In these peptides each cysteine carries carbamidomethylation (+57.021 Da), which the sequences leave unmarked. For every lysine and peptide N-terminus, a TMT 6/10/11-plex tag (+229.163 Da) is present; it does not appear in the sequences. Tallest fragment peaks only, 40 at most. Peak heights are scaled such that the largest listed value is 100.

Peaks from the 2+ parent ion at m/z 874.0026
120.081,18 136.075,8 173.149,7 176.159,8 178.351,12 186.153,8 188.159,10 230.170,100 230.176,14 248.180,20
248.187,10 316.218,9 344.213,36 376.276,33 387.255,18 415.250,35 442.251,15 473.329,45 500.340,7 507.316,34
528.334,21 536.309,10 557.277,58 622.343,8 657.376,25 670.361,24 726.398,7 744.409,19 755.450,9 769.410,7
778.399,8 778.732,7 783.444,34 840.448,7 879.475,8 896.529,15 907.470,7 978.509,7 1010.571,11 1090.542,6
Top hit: PDDLLINTYPK
Certainty: 0.99
Next best: nothing close
Error: -3.6 ppm
Matched intensity: 47%
Bond coverage: 8 of 10
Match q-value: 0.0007
From protein: Sulfotransferase 1A3 (SULT1A3, P0DMM9)
Neutral mass: 1745.991 Da
Order not shown by the fragments: P1-D2, T8-Y9
Peak identities:
120.081,18[unassigned] 136.075,8[immonium Y] 173.149,7[unassigned] 176.159,8[unassigned] 178.351,12[unassigned] 186.153,8[unassigned] 188.159,10[unassigned] 230.170,100[tag ion] 230.176,14[unassigned] 248.180,20[unassigned]
248.187,10[unassigned] 316.218,9[unassigned] 344.213,36[unassigned] 376.276,33[y1] 387.255,18[unassigned] 415.250,35[unassigned] 442.251,15[b2] 473.329,45[y2] 500.340,7[unassigned] 507.316,34[unassigned]
528.334,21[unassigned] 536.309,10[unassigned] 557.277,58[b3] 622.343,8[unassigned] 657.376,25[unassigned] 670.361,24[b4] 726.398,7[unassigned] 744.409,19[unassigned] 755.450,9[a5] 769.410,7[unassigned]
778.399,8[unassigned] 778.732,7[unassigned] 783.444,34[b5] 840.448,7[unassigned] 879.475,8[unassigned] 896.529,15[b6] 907.470,7[unassigned] 978.509,7[unassigned] 1010.571,11[b7] 1090.542,6[unassigned]

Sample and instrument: The study covers Homo sapiens and Mus musculus. The sample: material: patient-derived xenograft tumor; clinical group: ER-positive breast cancer; fraction: 04. The enzyme used for digestion was trypsin. Fragment spectra were generated by HCD and measured on LTQ Orbitrap.